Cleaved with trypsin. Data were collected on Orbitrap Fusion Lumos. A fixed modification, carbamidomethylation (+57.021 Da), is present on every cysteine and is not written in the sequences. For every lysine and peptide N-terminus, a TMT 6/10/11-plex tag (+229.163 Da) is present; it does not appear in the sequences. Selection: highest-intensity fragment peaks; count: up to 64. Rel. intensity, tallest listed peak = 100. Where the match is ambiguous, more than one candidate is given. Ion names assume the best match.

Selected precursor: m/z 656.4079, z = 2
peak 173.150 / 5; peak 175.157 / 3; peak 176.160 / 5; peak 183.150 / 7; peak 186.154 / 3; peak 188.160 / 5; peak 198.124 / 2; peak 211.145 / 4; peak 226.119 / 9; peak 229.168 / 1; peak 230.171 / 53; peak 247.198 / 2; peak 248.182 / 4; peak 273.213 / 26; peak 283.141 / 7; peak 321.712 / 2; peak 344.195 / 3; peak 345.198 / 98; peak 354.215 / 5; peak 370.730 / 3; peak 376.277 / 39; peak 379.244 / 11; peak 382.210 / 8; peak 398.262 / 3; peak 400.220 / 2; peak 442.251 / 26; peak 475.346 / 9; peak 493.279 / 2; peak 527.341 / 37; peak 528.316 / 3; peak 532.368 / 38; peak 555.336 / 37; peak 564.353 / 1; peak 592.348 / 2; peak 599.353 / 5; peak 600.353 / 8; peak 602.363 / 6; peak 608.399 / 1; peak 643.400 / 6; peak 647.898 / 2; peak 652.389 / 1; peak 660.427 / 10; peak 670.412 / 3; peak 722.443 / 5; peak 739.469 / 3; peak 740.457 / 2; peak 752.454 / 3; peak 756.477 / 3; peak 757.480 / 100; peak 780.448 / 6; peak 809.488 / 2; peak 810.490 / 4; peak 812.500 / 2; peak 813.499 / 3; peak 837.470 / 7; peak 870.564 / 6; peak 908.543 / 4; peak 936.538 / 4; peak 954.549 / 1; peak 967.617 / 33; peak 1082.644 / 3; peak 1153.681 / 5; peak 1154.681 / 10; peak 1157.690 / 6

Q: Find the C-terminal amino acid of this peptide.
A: It is lysine (K).

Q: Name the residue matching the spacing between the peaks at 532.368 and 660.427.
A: Taking the difference yields 128.059, in agreement with glutamine (Q), residue mass 128.059.

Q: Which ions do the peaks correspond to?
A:
376.277	y1 +K
475.346	y2 +V
532.368	y3 +G
660.427	y4 +Q
757.480	y5 +P
379.244	y5^2+
870.564	y6 +L
967.617	y7 +P
345.198	b1 +D
442.251	b2 +P
555.336	b3 +L
652.389	b4 +P
780.448	b5 +Q
837.470	b6 +G
936.538	b7 +V
643.400	y4-17
740.457	y5-17
370.730	y5-17^2+
527.341	a3
752.454	a5
908.543	a7
647.898	prec-17^2+
183.150	internal PL-28
198.124	internal PQ-28
211.145	internal PL
226.119	internal PQ
283.141	internal PQG
382.210	internal PQGV
493.279	internal PLPQG
592.348	internal PLPQGV
230.171	intact tag

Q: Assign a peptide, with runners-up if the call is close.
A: {"DPLPQGVK": "99%"}